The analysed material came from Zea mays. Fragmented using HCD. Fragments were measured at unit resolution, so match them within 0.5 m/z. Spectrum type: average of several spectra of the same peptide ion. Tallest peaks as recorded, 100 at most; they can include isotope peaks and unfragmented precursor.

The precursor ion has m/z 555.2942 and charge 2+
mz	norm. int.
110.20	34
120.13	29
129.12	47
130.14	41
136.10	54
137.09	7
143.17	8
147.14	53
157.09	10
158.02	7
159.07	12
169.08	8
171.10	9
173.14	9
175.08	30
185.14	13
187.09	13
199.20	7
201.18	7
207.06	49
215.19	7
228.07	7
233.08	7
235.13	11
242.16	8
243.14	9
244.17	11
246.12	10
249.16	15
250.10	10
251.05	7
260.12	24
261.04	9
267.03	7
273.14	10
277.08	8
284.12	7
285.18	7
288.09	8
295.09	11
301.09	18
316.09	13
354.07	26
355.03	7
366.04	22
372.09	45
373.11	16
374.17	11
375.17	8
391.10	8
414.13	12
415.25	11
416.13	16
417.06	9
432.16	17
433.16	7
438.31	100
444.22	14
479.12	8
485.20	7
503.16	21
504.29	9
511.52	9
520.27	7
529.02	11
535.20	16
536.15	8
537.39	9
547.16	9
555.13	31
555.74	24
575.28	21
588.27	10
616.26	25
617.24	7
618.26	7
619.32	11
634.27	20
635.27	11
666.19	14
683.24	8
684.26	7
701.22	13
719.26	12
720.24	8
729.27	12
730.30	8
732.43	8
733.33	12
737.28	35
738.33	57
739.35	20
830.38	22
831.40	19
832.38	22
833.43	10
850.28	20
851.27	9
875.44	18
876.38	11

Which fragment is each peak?
147.14 = y1 +K; 260.12 = y2 +L; 444.22 = y4 +AL; 575.28 = y5 +M; 288.09 = y5++; 738.33 = y6 +Y; 875.44 = y7 +H; 438.31 = y7++; 235.13 = b2 +SF; 372.09 = b3 +H; 535.20 = b4 +Y; 666.19 = b5 +M; 737.28 = b6 +A; 850.28 = b7 +L; 129.12 = y1-H2O; 242.16 = y2-H2O; 243.14 = y2-NH3; 354.07 = b3-H2O; 719.26 = b6-H2O; 207.06 = a2; 120.13 = imm(F); 136.10 = imm(Y); 739.35 = y6 M+1; 851.27 = b7 M+1; 876.38 = y7 M+1

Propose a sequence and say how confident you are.
- SFHYMALLK (very strong, 99%)

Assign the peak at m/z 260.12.
That's y2 at m/z 260.12, in other words the last 2 residues (LK), charge 1+.